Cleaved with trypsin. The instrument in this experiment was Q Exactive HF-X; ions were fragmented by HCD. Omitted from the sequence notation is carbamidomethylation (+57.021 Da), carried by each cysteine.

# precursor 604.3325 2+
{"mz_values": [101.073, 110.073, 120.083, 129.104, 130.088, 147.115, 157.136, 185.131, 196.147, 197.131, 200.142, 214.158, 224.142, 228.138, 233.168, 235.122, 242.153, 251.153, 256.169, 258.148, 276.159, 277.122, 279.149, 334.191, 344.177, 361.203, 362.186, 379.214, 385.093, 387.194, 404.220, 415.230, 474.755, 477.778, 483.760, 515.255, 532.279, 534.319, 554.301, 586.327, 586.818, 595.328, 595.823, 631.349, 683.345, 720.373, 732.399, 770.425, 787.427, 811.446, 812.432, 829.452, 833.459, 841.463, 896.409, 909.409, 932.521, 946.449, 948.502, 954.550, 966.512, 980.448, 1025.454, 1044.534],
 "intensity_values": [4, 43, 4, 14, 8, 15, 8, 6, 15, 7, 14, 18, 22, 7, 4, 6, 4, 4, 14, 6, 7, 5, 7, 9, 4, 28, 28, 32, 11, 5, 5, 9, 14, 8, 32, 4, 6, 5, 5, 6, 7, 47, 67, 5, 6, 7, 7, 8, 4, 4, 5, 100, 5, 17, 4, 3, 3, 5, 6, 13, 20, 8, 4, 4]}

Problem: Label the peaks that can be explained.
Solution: 147.12 y1 +K, 276.16 y2 +E, 404.22 y3 +Q, 532.28 y4 +Q, 631.35 y5 +V, 732.40 y6 +T, 829.45 y7 +P, 415.23 y7^2+, 966.51 y8 +H, 483.76 y8^2+, 242.15 b2 +QI, 379.21 b3 +H, 129.10 y1-18, 130.09 y1-17, 258.15 y2-18, 387.19 y3-17, 515.26 y4-17, 811.45 y7-18, 812.43 y7-17, 948.50 y8-18, 474.76 y8-18^2+, 224.14 b2-18, 361.20 b3-18, 362.19 b3-17, 787.43 b7-17, 1044.53 b9-17, 101.07 a1, 214.16 a2, 595.33 p-18^2+, 595.82 p-17^2+, 200.14 int. VQ-28, 228.14 int. VQ, 235.12 int. HP, 251.15 int. IH, 554.30 int. PTVQQ, 683.35 int. PTVQQE, 110.07 imm(H)

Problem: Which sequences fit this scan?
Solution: QIHPTVQQEK - 99%

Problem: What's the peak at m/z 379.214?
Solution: What appears at m/z 379.214 is b3, namely the first 3 residues (QIH), charge 1+.

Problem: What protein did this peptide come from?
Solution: Flavocytochrome c (CKN69_03050, A0A5F0MG62, Carnobacterium divergens), residues 298 to 307 (other genes whose proteins hold it: 2).